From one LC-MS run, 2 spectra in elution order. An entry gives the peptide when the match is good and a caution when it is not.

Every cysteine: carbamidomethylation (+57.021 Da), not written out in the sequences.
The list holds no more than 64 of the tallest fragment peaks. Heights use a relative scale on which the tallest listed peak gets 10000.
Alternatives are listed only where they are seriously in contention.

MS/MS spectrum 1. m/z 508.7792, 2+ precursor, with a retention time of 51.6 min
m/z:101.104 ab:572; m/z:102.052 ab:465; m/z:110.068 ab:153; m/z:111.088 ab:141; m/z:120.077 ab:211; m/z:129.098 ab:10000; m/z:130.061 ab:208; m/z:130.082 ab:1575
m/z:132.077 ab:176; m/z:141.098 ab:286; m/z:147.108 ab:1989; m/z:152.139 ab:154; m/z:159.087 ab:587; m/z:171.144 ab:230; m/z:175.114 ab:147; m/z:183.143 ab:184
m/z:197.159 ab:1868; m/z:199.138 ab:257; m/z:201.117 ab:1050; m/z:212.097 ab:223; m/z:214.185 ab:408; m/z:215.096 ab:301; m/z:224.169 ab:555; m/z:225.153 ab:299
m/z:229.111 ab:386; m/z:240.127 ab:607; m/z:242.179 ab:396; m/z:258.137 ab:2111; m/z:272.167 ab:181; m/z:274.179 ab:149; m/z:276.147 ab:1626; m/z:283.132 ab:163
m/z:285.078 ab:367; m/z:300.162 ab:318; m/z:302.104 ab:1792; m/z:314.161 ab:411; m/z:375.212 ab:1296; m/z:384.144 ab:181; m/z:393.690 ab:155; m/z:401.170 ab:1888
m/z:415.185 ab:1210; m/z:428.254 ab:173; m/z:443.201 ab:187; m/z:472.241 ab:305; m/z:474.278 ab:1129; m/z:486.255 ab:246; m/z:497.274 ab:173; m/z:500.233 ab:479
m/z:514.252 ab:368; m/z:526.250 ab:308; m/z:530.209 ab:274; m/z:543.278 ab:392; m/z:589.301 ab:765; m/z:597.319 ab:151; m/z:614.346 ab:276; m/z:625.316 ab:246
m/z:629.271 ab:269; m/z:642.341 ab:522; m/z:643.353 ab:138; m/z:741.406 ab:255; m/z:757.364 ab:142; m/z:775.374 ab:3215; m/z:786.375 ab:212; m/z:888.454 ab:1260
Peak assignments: nothing assigned
Peptide: no confident match
Neutral mass: 1015.544 Da

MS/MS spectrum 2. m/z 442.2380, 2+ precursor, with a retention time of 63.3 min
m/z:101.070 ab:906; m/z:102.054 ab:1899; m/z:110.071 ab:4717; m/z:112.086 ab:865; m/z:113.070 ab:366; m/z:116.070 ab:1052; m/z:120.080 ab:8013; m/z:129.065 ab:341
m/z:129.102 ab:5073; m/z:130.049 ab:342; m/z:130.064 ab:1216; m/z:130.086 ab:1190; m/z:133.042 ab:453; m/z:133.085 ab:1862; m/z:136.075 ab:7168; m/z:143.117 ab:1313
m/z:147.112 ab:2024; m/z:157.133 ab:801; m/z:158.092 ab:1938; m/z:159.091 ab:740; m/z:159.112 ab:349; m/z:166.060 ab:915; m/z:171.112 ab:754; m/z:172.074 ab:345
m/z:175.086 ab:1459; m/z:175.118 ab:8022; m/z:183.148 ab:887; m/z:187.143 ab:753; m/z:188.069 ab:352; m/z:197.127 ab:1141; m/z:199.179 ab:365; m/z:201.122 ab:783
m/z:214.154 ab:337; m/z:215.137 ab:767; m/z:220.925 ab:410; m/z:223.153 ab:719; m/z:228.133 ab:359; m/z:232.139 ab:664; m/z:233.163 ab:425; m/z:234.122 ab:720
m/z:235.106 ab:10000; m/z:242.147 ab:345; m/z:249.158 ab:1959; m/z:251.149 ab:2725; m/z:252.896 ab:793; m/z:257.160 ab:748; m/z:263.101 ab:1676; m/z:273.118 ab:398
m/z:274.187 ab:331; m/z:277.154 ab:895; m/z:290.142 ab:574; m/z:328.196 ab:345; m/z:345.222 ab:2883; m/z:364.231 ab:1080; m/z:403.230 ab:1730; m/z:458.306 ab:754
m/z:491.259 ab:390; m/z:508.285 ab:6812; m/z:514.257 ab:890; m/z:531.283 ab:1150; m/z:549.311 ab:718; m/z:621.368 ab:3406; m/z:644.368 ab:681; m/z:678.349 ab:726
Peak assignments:
* 175.12 = y(1) +R
* 274.19 = y(2) +V
* 345.22 = y(3) +A
* 508.29 = y(4) +Y
* 621.37 = y(5) +I
* 263.10 = b(2) +DF
* 158.09 = y(1)-NH3
* 257.16 = y(2)-NH3
* 328.20 = y(3)-NH3
* 491.26 = y(4)-NH3
* 235.11 = a(2)
* 143.12 = int(AV-CO)
* 171.11 = int(AV)
* 249.16 = int(IY-CO)
* 277.15 = int(IY)
* 112.09 = imm R-NH3
* 120.08 = imm F
* 136.08 = imm Y
Peptide: DFIYAVR
Probability correct: 85%
Other candidates: n/a
Modifications: none
Monoisotopic mass: 882.4600 Da
Intensity explained: 55%
Cleavages seen: 5 of 6
Neutral mass: 882.461 Da
Order not fixed by the main ion series: D1-F2

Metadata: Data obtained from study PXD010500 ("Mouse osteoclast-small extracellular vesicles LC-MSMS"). Species of origin: Mus musculus. Sample conditions: strain: RAW264.7; material: small extracellular vesicles from maturing osteoclasts; treatment: RANKL 100 ng/mL and M-CSF 10 ng/mL; medium: alpha-MEM with 10% FBS; extract: 100,000 g pellet, tryptic digest. Proteolytic enzyme: trypsin. Measured on Q Exactive.